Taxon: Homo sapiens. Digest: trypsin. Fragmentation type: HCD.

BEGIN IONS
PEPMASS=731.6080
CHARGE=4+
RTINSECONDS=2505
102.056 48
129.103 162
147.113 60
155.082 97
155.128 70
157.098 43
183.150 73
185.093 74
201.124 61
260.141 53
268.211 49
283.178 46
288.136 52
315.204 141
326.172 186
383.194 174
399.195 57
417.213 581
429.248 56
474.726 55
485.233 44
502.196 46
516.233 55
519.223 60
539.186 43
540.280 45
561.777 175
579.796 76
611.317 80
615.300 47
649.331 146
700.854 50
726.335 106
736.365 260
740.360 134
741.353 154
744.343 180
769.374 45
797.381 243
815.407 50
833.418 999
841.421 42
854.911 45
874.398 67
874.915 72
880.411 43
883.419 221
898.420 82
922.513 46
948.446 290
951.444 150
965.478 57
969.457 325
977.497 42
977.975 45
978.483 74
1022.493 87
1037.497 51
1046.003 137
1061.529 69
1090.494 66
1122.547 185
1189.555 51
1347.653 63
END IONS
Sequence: EVKEEEPGAPGKEGAAEGPLDPSGYNPAK, firm
Chemical formula: C126H195N33O47; Monoisotopic mass: 2922.3883 Da; Matched intensity: 72%; Source protein: DNA ligase 1 (LIG1, P18858); Precursor neutral mass: 2922.403 Da; Residues whose order the peaks leave open: E1-E5, P7-G8, P10-E17, G24-Y25, P27-A28
Peaks accounted for:
m/z 147.113: y1
m/z 315.204: y3
m/z 429.248: y4
m/z 649.331: y6
m/z 736.365: y7
m/z 833.418: y8
m/z 417.213: y8++
m/z 948.446: y9
m/z 474.726: y9++
m/z 1061.529: y10
m/z 579.796: y11++
m/z 977.975: y20++
m/z 615.300: b5
m/z 744.343: b6
m/z 898.420: b8
m/z 969.457: b9
m/z 485.233: b9++
m/z 854.911: b17++
m/z 883.419: b18++
m/z 1046.003: b21++
m/z 129.103: y1-H2O
m/z 815.407: y8-H2O
m/z 726.335: b6-H2O
m/z 880.411: b8-H2O
m/z 951.444: b9-H2O
m/z 1037.497: b21-NH3++
m/z 102.056: a1
m/z 201.124: a2
m/z 155.082: internal PG
m/z 157.098: internal PS-CO
m/z 185.093: internal PS
m/z 283.178: internal PGK
m/z 326.172: internal PLD
m/z 383.194: internal GPLD
m/z 516.233: internal KEEE
m/z 519.223: internal PSGYN
m/z 540.280: internal PGKEGA
m/z 978.483: y20++ isotope